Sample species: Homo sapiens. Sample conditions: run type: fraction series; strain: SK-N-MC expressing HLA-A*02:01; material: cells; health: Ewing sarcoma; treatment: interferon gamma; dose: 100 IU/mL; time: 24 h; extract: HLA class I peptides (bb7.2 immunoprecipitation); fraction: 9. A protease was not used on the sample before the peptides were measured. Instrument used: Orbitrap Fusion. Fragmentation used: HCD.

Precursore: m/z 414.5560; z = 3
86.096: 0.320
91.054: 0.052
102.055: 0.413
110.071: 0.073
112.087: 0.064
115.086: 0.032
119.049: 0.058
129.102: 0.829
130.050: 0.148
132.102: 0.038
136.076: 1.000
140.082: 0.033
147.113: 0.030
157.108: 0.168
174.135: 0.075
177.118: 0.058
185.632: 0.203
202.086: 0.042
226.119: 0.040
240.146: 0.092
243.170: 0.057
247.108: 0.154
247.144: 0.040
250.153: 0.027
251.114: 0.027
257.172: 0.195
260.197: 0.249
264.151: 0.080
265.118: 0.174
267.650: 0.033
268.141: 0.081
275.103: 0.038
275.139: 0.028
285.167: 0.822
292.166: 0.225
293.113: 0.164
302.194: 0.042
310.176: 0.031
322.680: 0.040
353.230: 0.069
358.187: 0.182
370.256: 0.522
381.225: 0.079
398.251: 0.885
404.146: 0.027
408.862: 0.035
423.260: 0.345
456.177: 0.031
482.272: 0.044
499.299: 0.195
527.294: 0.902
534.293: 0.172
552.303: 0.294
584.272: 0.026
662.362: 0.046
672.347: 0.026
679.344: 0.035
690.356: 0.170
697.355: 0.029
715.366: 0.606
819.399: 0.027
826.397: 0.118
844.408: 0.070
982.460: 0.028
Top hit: RQIEYEYKL, probability 0.99
Mods: none | Molecular formula: C57H88N14O17 | Calculated mass: 1240.6452 Da | Precursor error: +0.8 ppm | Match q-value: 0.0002 | Protein: Lamin-B1 (LMNB1, P20700) | Protein positions: 234-242 | Protein's organism: Homo sapiens
Identified fragments:
imm L/I	86.096
imm E	102.055
imm R-NH3	112.087
y1	132.102
imm Y	136.076
y2-NH3	243.170
a2	257.172
y2	260.197
b4^2	264.151
int(EY-CO)	265.118
y4-H2O^2	267.650
b2-NH3	268.141
int(EY-H2O)	275.103
b2	285.167
int(YK)	292.166
int(EY)	293.113
y5^2	358.187
a3	370.256
b3-NH3	381.225
b3	398.251
y3	423.260
int(YEY)	456.177
a4	499.299
b4	527.294
y4-H2O	534.293
y4	552.303
int(YEYK)	584.272
a5	662.362
b5-H2O	672.347
b5	690.356
y5-H2O	697.355
y5	715.366
b6	819.399
y6-H2O	826.397
y6	844.408
b7	982.460